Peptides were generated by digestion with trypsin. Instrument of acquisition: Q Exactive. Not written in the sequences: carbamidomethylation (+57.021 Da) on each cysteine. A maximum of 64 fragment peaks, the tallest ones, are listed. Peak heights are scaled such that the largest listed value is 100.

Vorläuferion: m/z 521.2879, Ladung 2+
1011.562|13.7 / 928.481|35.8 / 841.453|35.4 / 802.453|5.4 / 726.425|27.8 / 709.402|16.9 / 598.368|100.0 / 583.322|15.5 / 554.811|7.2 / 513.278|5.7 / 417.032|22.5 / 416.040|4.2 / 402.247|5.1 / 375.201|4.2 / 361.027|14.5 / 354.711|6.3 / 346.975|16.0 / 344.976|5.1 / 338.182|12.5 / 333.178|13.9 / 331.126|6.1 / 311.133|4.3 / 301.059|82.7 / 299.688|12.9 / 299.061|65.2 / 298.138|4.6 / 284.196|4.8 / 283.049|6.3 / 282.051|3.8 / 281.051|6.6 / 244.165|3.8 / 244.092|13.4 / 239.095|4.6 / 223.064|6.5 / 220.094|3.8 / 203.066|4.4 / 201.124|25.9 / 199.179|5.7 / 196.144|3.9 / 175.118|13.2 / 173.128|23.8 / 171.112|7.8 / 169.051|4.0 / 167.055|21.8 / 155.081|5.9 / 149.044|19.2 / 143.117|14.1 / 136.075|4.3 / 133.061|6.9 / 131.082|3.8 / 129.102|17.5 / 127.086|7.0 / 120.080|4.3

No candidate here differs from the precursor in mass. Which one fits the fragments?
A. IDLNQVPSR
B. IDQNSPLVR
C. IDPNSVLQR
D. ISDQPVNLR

Result: D, ISDQPVNLR. How many b and y ions does each candidate match? 2 for A, 2 for B, 2 for C and 8 for D.

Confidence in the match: 0.99
Labelled peaks:
173.13 a2
175.12 y1
201.12 b2
298.14 b3-H2O
299.69 y5++
331.13 SDQ internal
402.25 y3
598.37 y5
709.40 y6-NH3
726.43 y6
841.45 y7
928.48 y8